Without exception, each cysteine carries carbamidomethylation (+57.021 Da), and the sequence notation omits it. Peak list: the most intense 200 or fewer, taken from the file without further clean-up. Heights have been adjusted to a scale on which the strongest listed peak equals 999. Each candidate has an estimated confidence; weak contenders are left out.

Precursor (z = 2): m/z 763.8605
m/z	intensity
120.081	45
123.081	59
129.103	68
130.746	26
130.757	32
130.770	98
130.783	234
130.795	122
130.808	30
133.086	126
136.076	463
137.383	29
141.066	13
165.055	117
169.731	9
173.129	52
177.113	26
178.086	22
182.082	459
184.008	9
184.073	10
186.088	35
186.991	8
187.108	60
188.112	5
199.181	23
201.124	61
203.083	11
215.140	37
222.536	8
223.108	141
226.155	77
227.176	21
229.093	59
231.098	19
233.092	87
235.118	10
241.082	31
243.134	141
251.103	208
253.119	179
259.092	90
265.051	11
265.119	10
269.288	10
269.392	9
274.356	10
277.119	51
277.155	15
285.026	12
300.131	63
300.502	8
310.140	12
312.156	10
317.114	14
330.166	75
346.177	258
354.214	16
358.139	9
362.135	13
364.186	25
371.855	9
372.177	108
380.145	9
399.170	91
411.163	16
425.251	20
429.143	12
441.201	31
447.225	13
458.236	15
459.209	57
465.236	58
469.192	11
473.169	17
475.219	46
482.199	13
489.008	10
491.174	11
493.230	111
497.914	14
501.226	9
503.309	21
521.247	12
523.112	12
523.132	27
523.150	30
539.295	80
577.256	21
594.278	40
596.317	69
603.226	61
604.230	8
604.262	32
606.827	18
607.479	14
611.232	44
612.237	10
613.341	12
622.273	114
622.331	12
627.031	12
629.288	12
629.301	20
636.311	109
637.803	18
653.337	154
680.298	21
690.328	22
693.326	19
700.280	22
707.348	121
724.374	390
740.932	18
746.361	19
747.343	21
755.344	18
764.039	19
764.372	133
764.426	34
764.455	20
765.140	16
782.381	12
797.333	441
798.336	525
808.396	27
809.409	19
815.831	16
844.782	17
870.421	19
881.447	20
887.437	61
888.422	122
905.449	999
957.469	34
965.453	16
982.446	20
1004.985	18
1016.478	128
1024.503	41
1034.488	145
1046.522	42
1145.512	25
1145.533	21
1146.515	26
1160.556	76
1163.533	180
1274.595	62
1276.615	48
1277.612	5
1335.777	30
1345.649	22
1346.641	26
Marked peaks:
182.082,y1
253.119,y2
310.140,y3
680.298,y7
808.396,y8
905.449,y9
1034.488,y10
1163.533,y11
1276.615,y12
251.103,b2
364.186,b3
493.230,b4
622.273,b5
1046.522,b9
1160.556,b10
1274.595,b12
637.803,b12 2+
1345.649,b13
888.422,y9-NH3
1016.478,y10-H2O
1145.512,y11-H2O
1146.515,y11-NH3
1346.641,y13-NH3
233.092,b2-H2O
346.177,b3-H2O
475.219,b4-H2O
604.262,b5-H2O
957.469,b8-H2O
629.301,b12-NH3 2+
223.108,a2
465.236,a4
594.278,a5
755.344,precursor-NH3 2+
173.129,internal SL-CO
186.088,internal AN
201.124,internal SL
215.140,internal LE-CO
226.155,internal PK
229.093,internal NGG
231.098,internal EE-CO
241.082,internal EE-H2O
243.134,internal LE
259.092,internal EE
300.131,internal ANGG
312.156,internal SLE-H2O
330.166,internal SLE
354.214,internal PKQ
372.177,internal LEE
425.251,internal PKQA
459.209,internal SLEE
539.295,internal PKQAN
596.317,internal PKQANG
136.076,immonium Y
1277.612,y12 M+1
Proposed sequence: YSLEEPKQANGGAY (confidence 0.99)
Modifications: none | Calculated monoisotopic mass: 1525.7049 Da | Precursor error: +1.0 ppm | Backbone bonds with an ion: 11 of 13 | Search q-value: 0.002

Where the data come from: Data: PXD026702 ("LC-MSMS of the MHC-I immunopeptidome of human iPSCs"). The specimen is from Homo sapiens. The study profiles MHC class I-presented peptides of human induced pluripotent stem cells to find pluripotency-associated peptides that could serve as shared tumor-specific antigens. Three iPSC lines were analysed either untreated or after interferon gamma treatment to raise MHC-I levels, each in two technical injections. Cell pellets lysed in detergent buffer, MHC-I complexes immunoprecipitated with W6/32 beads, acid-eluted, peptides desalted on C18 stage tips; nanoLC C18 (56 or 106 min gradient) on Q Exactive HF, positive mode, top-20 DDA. Peptides analyzed as is, no protease digest. What were the spectra measured on? Q Exactive HF.